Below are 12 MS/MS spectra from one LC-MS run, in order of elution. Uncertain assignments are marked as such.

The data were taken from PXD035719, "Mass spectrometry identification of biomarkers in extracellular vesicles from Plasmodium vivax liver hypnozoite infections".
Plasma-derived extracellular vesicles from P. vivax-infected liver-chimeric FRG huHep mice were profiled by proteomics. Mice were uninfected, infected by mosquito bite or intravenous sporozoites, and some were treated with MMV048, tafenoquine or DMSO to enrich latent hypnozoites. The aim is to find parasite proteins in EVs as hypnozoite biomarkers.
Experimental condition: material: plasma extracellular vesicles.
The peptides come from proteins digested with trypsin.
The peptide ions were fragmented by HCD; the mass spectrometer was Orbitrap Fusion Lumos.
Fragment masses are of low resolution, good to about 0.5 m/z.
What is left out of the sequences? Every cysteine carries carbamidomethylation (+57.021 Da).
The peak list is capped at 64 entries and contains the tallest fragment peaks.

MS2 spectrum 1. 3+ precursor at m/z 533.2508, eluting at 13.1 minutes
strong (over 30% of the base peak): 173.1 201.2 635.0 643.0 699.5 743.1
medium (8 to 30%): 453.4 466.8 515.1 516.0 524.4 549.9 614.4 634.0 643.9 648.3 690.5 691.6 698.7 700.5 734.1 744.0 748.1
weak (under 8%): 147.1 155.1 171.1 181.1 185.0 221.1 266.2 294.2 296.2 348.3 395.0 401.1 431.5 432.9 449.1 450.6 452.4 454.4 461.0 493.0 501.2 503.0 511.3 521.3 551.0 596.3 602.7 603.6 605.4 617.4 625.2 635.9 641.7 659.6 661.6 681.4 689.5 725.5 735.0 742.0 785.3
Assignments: y1 (147.1), y4 (348.3), y5 (511.3), y6 (648.3), y7 (785.3), y9^2 (521.3), y10^2 (549.9), y11^2 (614.4), y12^2 (643.0), y13^2 (699.5), y14^2 (743.1), b2 (201.2), y12-18^2 (634.0), y13-18^2 (690.5), b3-18 (296.2), a2 (173.1), y13^3 or b9-18^2 (466.8)
Peptide call: LSIGEGQQHHM(diox)GGSK (90%)
Elemental formula: C64H104N22O24S | Monoisotopic mass: 1596.7315 Da | Bond coverage: 11 of 14 | Precursor neutral mass: 1596.731 Da

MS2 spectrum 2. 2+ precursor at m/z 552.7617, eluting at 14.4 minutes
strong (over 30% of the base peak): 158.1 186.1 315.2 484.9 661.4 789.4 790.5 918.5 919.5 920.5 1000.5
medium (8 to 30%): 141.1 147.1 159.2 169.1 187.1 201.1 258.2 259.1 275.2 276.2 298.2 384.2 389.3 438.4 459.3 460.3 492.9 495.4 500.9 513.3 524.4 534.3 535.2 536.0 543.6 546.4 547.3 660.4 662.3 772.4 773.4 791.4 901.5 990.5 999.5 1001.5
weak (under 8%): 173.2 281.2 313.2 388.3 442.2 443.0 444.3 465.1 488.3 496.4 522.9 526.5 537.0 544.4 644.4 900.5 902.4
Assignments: y1 (147.1), y2 (276.2), y3 (389.3), y4 (460.3), y5 (547.3), y6 (661.4), y7 (790.5), y8 (919.5), y9 (990.5), b2 (186.1), b3 (315.2), b4 (444.3), y2-18 (258.2), y6-17 (644.4), y7-18 (772.4), y8-18 (901.5), b2-17 (169.1), b3-17 (298.2), a2 (158.1), y6 isotope (662.3), y7 isotope (791.4), y8 isotope (920.5)
Peptide call: NAEENSAIQ(deam)K (90%); or NAEEN(deam)SAIQK (5%)
Elemental formula: C44H73N13O20 | Monoisotopic mass: 1103.5095 Da | Bond coverage: 9 of 9 | Precursor neutral mass: 1103.509 Da

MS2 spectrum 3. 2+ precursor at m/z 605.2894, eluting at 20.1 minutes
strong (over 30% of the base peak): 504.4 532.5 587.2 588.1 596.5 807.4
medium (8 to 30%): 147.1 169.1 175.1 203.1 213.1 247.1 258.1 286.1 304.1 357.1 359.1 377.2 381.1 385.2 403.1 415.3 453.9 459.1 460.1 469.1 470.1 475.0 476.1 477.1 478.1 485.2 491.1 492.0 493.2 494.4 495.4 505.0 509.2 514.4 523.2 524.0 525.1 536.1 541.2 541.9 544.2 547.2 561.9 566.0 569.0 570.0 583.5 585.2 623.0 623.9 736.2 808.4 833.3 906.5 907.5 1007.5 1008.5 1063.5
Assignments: none made
Peptide call: no reliable match
Precursor neutral mass: 1208.564 Da

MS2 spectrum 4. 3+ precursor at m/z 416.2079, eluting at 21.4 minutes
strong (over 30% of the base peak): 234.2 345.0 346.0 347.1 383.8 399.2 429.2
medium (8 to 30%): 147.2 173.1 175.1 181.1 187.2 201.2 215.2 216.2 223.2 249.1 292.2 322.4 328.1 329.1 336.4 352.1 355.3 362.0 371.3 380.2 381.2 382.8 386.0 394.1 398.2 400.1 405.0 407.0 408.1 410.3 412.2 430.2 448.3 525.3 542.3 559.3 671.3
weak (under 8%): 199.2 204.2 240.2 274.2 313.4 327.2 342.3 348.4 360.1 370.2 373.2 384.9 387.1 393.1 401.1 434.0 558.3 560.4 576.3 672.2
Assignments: y1 (147.2), y2 (234.2), y4 (448.3), y5 (576.3), b2 (292.2), b3 (429.2), b3^2 (215.2), b5 (671.3), b5^2 (336.4), y2-18 (216.2), y5-18 (558.3), b3-17 (412.2), b5-18^2 (327.2), b4 or y9^2 (542.3), b3 isotope (430.2), b5 isotope (672.2)
Peptide call: M(diox)QHLEQTLSK (90%)
Elemental formula: C51H87N15O19S | Monoisotopic mass: 1245.6023 Da | Bond coverage: 6 of 9 | Precursor neutral mass: 1245.602 Da

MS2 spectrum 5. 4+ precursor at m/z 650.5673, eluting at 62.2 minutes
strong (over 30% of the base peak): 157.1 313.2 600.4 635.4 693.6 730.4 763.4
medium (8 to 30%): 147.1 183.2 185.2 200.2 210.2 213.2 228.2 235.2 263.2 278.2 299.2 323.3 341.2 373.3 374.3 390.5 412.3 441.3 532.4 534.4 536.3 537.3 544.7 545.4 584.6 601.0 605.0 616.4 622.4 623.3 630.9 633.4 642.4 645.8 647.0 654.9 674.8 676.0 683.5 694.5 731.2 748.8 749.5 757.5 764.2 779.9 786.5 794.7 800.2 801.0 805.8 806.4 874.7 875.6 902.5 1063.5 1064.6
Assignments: none made
Peptide call: none found
Precursor neutral mass: 2598.240 Da

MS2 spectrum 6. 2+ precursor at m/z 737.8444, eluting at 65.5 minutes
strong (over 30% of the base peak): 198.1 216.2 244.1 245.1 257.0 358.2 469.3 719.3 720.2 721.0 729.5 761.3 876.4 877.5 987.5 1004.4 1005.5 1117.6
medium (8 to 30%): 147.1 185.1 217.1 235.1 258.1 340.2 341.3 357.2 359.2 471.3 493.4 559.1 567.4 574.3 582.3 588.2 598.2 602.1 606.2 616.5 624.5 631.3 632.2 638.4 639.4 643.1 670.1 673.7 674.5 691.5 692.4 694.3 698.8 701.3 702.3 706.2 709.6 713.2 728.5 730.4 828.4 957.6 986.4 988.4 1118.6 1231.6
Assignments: y1 (147.1), y4 (469.3), y5 (598.2), y6 (761.3), y7 (876.4), y8 (1004.4), y9 (1117.6), b3 (358.2), b4 (471.3), b3-18 (340.2), b5-17 (582.3), b3 isotope (359.2), y8 isotope (1005.5), y9 isotope (1118.6)
Peptide call: EIN(deam)LQDYEGHQK (25%)
Precursor neutral mass: 1473.674 Da

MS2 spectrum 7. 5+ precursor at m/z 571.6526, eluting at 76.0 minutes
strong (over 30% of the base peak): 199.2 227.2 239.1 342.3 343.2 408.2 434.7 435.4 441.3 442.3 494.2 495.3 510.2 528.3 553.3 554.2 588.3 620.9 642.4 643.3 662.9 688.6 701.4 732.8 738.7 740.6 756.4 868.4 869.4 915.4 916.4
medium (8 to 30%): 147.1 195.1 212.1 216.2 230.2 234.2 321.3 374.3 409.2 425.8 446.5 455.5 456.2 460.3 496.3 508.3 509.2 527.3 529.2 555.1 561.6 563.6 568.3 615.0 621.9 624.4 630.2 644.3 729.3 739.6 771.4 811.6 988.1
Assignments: y1 (147.1), y2 (234.2), y3 (321.3), y4 (408.2), y5 (495.3), y6 (642.4), y7 (771.4), y8 (868.4), y13^2 (688.6), b2 (239.1), b4 (441.3), b5 (528.3), b6 (643.3), b7 (756.4), b8^2 (435.4), b13^2 (740.6), b17^3 (630.2), y2-18 (216.2), y6-18 (624.4), b5-18 (510.2), y18^3 or b18^3 (662.9), prec-18^5 (568.3), y5 isotope (496.3), b5 isotope (529.2), b6 isotope (644.3)
Peptide call: THSDSDILTNIEDPSSHVPEFSSSSK plus a calcium ion in place of two protons (+37.947 Da), site not determined (90%)
Precursor neutral mass: 2853.227 Da

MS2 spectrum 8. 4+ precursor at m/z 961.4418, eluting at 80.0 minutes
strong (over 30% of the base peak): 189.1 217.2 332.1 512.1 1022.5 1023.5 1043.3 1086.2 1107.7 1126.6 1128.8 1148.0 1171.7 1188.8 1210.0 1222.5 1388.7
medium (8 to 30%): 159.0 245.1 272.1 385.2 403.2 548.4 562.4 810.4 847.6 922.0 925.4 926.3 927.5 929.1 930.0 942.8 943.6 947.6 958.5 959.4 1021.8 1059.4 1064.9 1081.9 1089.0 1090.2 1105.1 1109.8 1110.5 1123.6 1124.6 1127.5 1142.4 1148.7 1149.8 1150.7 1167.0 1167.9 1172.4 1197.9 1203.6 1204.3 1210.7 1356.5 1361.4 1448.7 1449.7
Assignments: y2 (272.1), y4 (548.4), y6 (810.4), y7 (925.4), y8 (1022.5), y8^2 (512.1), y9 (1123.6), y9^2 (562.4), y10 (1222.5), y12 (1448.7), y27^3 (1086.2), y28^3 (1109.8), y29^3 (1128.8), y31^3 (1171.7), y32^3 (1210.0), b2 (217.2), b3 (332.1), b4 (403.2), b20^2 (1043.3), b21-18^2 (1107.7), a2 (189.1), y3 or b4-18 (385.2), y7 isotope (926.3), y8 isotope (1023.5), y12 isotope (1449.7)
Peptide call: SEDAGGAEGETPHMLLRPHVFM(diox)PEVTPDM(ox)DYLPR (65%); or SEDAGGAEGETPHM(diox)LLRPHVFMPEVTPDM(ox)DYLPR (15%)
Precursor neutral mass: 3841.738 Da

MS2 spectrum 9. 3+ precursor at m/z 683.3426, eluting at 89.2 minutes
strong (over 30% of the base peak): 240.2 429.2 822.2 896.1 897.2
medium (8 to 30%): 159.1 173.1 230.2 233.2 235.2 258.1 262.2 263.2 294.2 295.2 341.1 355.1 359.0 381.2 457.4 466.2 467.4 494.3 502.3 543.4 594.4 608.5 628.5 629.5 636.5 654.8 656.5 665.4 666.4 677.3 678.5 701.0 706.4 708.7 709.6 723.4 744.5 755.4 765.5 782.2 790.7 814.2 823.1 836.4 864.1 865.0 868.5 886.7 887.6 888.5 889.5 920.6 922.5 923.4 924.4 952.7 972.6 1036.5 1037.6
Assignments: y2 (294.2), y4 (466.2), y5 (594.4), y6 (723.4), y7 (836.4), y8 (923.4), y9 (1036.5), y14^2 (765.5), y15^2 (822.2), y16^2 (896.1), y17^2 (952.7), b3 (258.1), b9^2 (457.4), b3-18 (240.2), b5-17 (502.3), a3 (230.2), y8 isotope (924.4), y9 isotope (1037.6)
Peptide call: GSIFNLGSHVLSLEQGN(deam)M(ox)K (90%)
Elemental formula: C88H142N24O30S | Monoisotopic mass: 2047.0044 Da | Bond coverage: 12 of 18 | Precursor neutral mass: 2047.006 Da

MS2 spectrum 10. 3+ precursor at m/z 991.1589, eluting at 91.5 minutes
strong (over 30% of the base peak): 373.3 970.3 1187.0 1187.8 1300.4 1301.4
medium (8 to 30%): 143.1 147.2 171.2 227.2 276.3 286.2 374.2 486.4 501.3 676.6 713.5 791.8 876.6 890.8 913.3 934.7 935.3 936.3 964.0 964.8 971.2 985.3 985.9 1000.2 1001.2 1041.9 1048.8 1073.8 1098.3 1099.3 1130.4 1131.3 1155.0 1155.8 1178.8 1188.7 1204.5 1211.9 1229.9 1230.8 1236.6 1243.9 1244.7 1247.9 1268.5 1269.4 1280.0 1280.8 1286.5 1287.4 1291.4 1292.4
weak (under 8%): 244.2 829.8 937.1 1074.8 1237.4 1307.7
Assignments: y1 (147.2), y2 (276.3), y3 (373.3), y4 (486.4), y12 (1307.7), y17^2 (936.3), y18^2 (1000.2), y19^2 (1073.8), y22^2 (1236.6), y23^2 (1280.0), y25^3 (934.7), b2 (171.2), b3 (286.2), b5 (501.3), b12^2 (676.6), b20^2 (1048.8), b23^2 (1243.9), b24^2 (1300.4), b24-18^2 (1291.4), a2 (143.1), y6 or b7 (713.5), y7 or b16^2 (876.6), y20^2 or b21^2 (1130.4), b22^2 or y21^2 (1187.0), prec-18^3 (985.3), y3 isotope (374.2)
Peptide call: AVDQSVLLM(ox)KPDAELSASSVYNLLPEK plus a calcium ion in place of two protons (+37.947 Da), site not determined (90%)
Precursor neutral mass: 2970.455 Da

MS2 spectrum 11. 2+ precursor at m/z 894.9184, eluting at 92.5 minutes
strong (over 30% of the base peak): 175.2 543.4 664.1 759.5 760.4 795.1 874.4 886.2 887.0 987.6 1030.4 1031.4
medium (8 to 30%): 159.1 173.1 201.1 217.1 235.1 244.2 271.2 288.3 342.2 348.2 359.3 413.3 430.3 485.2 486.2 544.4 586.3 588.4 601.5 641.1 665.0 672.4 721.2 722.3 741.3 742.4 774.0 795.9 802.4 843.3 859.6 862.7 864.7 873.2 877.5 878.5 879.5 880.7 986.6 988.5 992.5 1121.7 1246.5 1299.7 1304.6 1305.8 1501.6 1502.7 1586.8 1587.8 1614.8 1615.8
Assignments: y1 (175.2), y2 (288.3), y3 (359.3), y4 (430.3), y5 (543.4), y6 (672.4), y7 (759.5), y8 (874.4), y9 (987.6), y12 (1304.6), y14^2 (795.1), y15^2 (859.6), b2 (201.1), b3 (348.2), b4 (485.2), b5 (586.3), b7 (802.4), b9 (1030.4), b11 (1246.5), b14 (1501.6), b15 (1614.8), y2-17 (271.2), y3-17 (342.2), y4-17 (413.3), y7-17 (742.4), a2 (173.1), a15 (1586.8), prec-18^2 (886.2), y5 isotope (544.4), y7 isotope (760.4), y9 isotope (988.5), b9 isotope (1031.4), y12 isotope (1305.8), b14 isotope (1502.7), b15 isotope (1615.8)
Peptide call: AEFDTSEIDSEIAALR plus a sodium ion in place of a proton (+21.982 Da), site not determined (90%)
Precursor neutral mass: 1787.822 Da

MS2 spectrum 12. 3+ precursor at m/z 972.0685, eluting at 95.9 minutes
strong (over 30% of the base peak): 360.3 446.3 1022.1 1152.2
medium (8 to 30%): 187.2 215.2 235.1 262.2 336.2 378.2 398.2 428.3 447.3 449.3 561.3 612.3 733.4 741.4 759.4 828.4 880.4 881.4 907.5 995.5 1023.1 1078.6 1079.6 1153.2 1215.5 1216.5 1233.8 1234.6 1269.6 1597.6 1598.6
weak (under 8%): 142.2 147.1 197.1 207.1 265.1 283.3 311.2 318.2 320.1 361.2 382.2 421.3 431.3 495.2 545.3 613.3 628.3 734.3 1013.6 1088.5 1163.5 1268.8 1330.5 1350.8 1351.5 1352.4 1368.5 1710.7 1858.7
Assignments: y1 (147.1), y2 (262.2), y4 (446.3), y5 (561.3), y7 (733.4), y8 (880.4), y9 (995.5), y11 (1215.5), y12 (1352.4), y17^2 (907.5), y20^2 (1022.1), y21^2 (1078.6), y22^2 (1152.2), y23^2 (1233.8), y25^2 (1350.8), b2 (215.2), b3 (378.2), b4 (449.3), b5 (612.3), b6 (759.4), y4-18 (428.3), b2-18 (197.1), b3-18 (360.3), b4-18 (431.3), a2 (187.2), a4 (421.3), b6-18 or y13-18^2 (741.4), b3-18 isotope (361.2), y4 isotope (447.3), y7 isotope (734.3), y8 isotope (881.4), y11 isotope (1216.5)
Peptide call: LTYAYFIGGDAGDAFDGYDFGDDPSDK, carrying a sodium ion in place of a proton (+21.982 Da) at an undetermined site (90%)
Precursor neutral mass: 2913.184 Da